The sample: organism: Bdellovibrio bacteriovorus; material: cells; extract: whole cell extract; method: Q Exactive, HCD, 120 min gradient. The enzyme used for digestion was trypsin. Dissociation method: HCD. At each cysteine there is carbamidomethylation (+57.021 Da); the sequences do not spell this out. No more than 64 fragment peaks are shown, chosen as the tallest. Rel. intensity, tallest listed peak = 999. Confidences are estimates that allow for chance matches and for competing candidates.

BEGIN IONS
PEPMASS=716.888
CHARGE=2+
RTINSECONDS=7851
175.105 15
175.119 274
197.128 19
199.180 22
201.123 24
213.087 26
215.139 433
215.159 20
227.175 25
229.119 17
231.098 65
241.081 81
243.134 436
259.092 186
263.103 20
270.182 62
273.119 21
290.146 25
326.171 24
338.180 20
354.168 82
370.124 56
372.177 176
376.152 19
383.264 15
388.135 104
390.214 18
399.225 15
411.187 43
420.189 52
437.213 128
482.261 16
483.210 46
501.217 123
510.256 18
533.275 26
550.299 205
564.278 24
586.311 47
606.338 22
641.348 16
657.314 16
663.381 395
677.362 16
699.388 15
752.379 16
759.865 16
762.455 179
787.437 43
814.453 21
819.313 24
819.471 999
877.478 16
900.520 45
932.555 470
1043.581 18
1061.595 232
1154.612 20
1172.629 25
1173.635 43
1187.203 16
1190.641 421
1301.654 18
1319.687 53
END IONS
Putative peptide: LEEELGVILFDR
Estimated confidence: confident, 99%
Mods: none | Elemental formula: C65H105N15O21 | Monoisotopic mass: 1431.7609 Da | Matched intensity: 89% | Bond coverage: 11 of 11 | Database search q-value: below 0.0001 | Organism: Bdellovibrio bacteriovorus | Neutral mass: 1431.761 Da | Order not fixed by the main ion series: none
Annotation:
819.471  y7
932.555  y8
243.134  b2
215.139  a2
1190.641  y10
663.381  y5
175.119  y1
1061.595  y9
550.299  y4
259.092  EE internal
762.455  y6
372.177  b3
437.213  y3
501.217  b4
388.135  EEE internal
354.168  b3-H2O
241.081  EE-H2O internal
231.098  EE-CO internal
270.182  LGV internal
370.124  EEE-H2O internal
1319.687  y11
420.189  y3-NH3
483.210  b4-H2O
533.275  y4-NH3
290.146  y2
1172.629  y10-H2O
227.175  IL internal
199.180  IL-CO internal
273.119  y2-NH3
263.103  FD internal
1043.581  y9-H2O
752.379  b7-H2O
383.264  LGVI internal
399.225  ELGV internal